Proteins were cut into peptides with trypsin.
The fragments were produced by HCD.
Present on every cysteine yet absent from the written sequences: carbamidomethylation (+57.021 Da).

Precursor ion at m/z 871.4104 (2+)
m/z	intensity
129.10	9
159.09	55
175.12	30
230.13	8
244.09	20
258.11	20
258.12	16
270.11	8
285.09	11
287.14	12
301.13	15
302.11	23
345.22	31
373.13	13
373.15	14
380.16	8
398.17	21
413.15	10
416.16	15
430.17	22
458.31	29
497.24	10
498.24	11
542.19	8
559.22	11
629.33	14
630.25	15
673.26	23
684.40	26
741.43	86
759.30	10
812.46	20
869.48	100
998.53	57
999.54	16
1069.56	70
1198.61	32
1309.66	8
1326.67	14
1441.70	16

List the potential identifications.
  (+43.01)-AWDQEAEGAGPELGLR: 99%

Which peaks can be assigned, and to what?
175.12 y1 | 345.22 y3 | 458.31 y4 | 684.40 y6 | 741.43 y7 | 812.46 y8 | 869.48 y9 | 998.53 y10 | 1069.56 y11 | 1198.61 y12 | 1326.67 y13 | 1441.70 y14 | 301.13 b2 | 416.16 b3 | 673.26 b5 | 244.09 int. DQ | 258.11 int. QE | 302.11 int. WD | 430.17 int. WDQ | 559.22 int. WDQE | 159.09 immonium W

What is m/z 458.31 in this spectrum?
mz=458.31; ion=y4; description=the last 4 residues (LGLR), charge 1+

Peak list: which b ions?
b2, b3 and b5.

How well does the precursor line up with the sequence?
Taking 871.4106 as the calculated m/z, the error equals -0.3 ppm.